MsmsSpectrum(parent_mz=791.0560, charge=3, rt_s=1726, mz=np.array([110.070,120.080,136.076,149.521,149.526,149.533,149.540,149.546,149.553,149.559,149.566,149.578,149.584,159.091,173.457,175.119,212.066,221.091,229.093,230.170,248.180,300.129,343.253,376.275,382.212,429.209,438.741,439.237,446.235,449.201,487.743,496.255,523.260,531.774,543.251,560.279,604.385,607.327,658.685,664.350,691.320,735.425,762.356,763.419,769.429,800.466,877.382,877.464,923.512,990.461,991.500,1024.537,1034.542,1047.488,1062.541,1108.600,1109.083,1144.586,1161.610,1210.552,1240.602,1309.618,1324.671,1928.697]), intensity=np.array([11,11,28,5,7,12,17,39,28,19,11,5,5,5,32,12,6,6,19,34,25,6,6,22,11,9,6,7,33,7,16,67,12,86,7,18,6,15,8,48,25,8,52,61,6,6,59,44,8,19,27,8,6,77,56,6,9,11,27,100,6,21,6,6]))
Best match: [+229.1629]-ETFGVNNAVYGIDAMNPSSR
Chance of being right: 0.99
Alternative assignments: nothing close
Modified residues: a TMT 6/10/11-plex tag on the N-terminus
Formula: C99[13C]4H160N27[15N]O34S
Theoretical neutral mass: 2370.1477 Da
Mass error: -0.6 ppm
Backbone bonds with an ion: 15 of 19
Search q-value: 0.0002
Protein match: Eukaryotic translation initiation factor 3 subunit J (EIF3J, O75822)
Measured neutral mass: 2370.146 Da
Marked peaks:
y11	1210.552
y10	1047.488
b5	763.419
y8	877.382
b8	1062.541
y7	762.356
b4	664.350
b6	877.464
intact tag	230.170
y4	446.235
imm Y	136.076
b7	991.500
b9	1161.610
y6	691.320
y12	1309.618
y9	990.461
internal NN	229.093
y5	560.279
b3	607.327
y1	175.119
b9-NH3	1144.586
imm F	120.080
y4-NH3	429.209
a5	735.425
y5-NH3	543.251
internal YGID	449.201
a8	1034.542
internal NNA	300.129
internal YG	221.091
b10	1324.671

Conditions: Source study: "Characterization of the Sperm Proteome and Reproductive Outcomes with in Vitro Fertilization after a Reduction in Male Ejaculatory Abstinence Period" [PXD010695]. Species: Homo sapiens. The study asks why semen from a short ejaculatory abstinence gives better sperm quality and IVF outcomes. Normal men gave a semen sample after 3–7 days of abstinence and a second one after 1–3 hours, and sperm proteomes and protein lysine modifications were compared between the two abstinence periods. Recorded for this sample: material: sperm from semen; clinical group: normal. Protease used: trypsin. The peptide ions were fragmented by HCD; the mass spectrometer was Orbitrap Fusion.